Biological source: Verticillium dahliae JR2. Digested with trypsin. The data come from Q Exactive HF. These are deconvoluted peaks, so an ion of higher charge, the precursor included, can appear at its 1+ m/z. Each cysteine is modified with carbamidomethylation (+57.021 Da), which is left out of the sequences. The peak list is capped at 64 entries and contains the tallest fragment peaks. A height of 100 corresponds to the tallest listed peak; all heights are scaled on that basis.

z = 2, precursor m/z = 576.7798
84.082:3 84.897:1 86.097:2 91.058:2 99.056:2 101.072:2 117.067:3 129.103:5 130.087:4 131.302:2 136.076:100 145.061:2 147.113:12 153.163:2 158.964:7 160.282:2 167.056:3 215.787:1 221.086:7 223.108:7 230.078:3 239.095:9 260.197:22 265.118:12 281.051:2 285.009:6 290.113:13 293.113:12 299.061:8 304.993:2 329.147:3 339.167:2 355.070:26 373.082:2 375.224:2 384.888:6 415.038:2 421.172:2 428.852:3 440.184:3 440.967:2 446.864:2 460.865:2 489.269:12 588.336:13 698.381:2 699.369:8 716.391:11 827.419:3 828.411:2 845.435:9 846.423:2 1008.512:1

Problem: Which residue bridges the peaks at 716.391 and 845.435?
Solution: The gap comes to 129.044. The residue that fits is glutamate (E), residue mass 129.043.

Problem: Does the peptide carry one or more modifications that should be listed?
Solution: No modification to report.

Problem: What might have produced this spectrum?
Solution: GSYEQVNDIK
Posterior probability: 99%

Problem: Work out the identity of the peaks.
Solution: 84.082 immonium K-NH3, 86.097 immonium L/I, 101.072 immonium Q, 117.067 a2, 129.103 y1-H2O, 130.087 y1-NH3, 136.076 immonium Y, 145.061 b2, 147.113 y1, 230.078 internal ND, 260.197 y2, 265.118 internal YE-CO, 290.113 b3-H2O, 293.113 internal YE, 329.147 internal VND, 375.224 y3, 421.172 internal YEQ, 489.269 y4, 588.336 y5, 698.381 y6-H2O, 699.369 y6-NH3, 716.391 y6, 827.419 y7-H2O, 828.411 y7-NH3, 845.435 y7, 1008.512 y8

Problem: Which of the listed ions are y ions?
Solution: y1, y2, y3, y4, y5, y6, y7 and y8.

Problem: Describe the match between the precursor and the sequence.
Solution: Taking 576.7802 as the calculated m/z, the error equals -0.7 ppm.

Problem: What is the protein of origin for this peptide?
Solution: Dienelactone hydrolase domain-containing protein (BJF96_g7893, A0AA44WGP3), residues 29 to 38; the same sequence is also encoded elsewhere (other genes: 1).